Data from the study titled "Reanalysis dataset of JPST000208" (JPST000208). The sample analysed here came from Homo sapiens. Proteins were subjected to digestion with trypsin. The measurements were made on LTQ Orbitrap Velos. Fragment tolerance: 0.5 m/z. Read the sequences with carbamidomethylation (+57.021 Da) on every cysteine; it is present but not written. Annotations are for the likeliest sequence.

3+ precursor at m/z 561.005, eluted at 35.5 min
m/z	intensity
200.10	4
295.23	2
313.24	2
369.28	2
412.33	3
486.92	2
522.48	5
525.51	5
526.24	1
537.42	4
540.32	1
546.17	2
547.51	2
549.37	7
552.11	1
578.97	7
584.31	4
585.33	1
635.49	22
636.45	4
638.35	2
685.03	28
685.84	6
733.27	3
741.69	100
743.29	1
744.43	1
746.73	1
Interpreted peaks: 584.31 y5, 486.92 y8++, 522.48 y9++, 578.97 y10++, 635.49 y11++, 685.03 y12++, 741.69 y13++, 537.42 y14+++, 200.10 b2, 525.51 b5, 549.37 b10++, 295.23 b3-H2O, 585.33 y5 isotope
Peptide call: AKLVILANNCPALRK 99%
PTMs: only the fixed ones
Elemental formula: C74H133N23O19S
Calculated mass: 1679.9869 Da
Intensity explained: 86%
Cleavages seen: 8 of 14
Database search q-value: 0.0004
Source protein: Large ribosomal subunit protein eL30 (RPL30, P62888)
Residues: 43-57
Organism: Homo sapiens
Observed mass: 1679.993 Da